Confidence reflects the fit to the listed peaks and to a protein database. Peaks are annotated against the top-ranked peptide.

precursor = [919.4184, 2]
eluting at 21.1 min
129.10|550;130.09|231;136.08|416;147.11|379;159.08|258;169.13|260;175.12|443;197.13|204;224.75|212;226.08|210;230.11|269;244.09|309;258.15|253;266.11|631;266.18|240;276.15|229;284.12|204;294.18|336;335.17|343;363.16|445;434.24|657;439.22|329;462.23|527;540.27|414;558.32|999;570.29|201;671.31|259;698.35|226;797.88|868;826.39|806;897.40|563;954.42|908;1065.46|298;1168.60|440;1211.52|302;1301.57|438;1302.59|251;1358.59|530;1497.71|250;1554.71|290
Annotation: y1-H2O = 129.10, y1-NH3 = 130.09, Y immonium = 136.08, y1 = 147.11, a2 = 159.08, internal PV-CO = 169.13, internal PV = 197.13, y2-H2O = 258.15, b3-H2O = 266.11, y2 = 276.15, b3 = 284.12, internal PPV = 294.18, b4-H2O = 363.16, y3 = 439.22, b5-H2O = 462.23, y4 = 540.27, internal PPVFE = 570.29, y5 = 671.31, internal PPVFEQ = 698.35, y13++ = 826.39, y7 = 954.42, y8-NH3 = 1065.46, y9 = 1211.52, y10 = 1358.59, y12 = 1554.71
Sequences that fit:
1. EGPPVFEQPE[Carbamidomethyl]MTYEK, 0.60
2. anything else, 0.40

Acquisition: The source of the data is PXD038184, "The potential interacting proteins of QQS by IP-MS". Biological source: Arabidopsis thaliana. Experimental condition: material: anthers; time: flower stage 12-15; extract: immunoprecipitate. Digestion of the proteins employed trypsin. Peptides were fragmented with HCD and the spectra were recorded on LTQ.